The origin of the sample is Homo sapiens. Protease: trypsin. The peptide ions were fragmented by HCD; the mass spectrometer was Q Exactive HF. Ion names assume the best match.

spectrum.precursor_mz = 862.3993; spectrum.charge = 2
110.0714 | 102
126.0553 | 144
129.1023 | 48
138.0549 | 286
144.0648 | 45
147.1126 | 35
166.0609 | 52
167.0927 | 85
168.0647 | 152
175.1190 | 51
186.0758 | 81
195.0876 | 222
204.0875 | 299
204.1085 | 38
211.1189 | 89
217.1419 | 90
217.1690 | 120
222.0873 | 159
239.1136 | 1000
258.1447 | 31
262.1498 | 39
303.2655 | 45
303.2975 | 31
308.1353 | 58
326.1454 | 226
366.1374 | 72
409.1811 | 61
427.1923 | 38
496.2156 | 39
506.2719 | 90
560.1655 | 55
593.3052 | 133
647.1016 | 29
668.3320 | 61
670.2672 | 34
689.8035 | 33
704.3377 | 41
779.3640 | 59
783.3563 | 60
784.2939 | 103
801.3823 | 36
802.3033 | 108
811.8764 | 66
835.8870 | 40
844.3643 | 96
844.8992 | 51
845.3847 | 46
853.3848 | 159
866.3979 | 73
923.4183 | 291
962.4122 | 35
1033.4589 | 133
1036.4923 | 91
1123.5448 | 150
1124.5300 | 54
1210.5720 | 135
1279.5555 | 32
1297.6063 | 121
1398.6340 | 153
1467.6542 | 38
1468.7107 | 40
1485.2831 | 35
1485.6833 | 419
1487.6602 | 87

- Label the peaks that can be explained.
  239.1136 (b2) | 1485.6833 (y15) | 923.4183 (y9) | 326.1454 (b3) | 853.3848 (precursor-H2O^2) | 1398.6340 (y14) | 1123.5448 (y11) | 1210.5720 (y12) | 593.3052 (y5) | 1297.6063 (y13) | 110.0714 (H immonium) | 1036.4923 (y10) | 506.2719 (y4) | 211.1189 (a2) | 866.3979 (y8) | 811.8764 (y16^2) | 409.1811 (b4-H2O) | 783.3563 (b8-H2O) | 779.3640 (y7) | 308.1353 (b3-H2O) | 175.1190 (y1) | 704.3377 (y6-H2O) | 262.1498 (y2) | 496.2156 (b5-H2O) | 427.1923 (b4) | 1467.6542 (y15-H2O) | 801.3823 (b8) | 670.2672 (b7-H2O) | 258.1447 (internal SLG)

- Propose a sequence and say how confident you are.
  - THSTSSSLGSGESPFSR | almost certain, 99%

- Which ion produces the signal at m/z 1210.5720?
  m/z 1210.5720 represents y12, namely the last 12 residues (SSLGSGESPFSR), charge 1+.

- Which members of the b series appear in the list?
  b2, b3, b4 and b8.

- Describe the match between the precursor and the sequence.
  The error is +1.8 ppm relative to the theoretical m/z of 862.3977.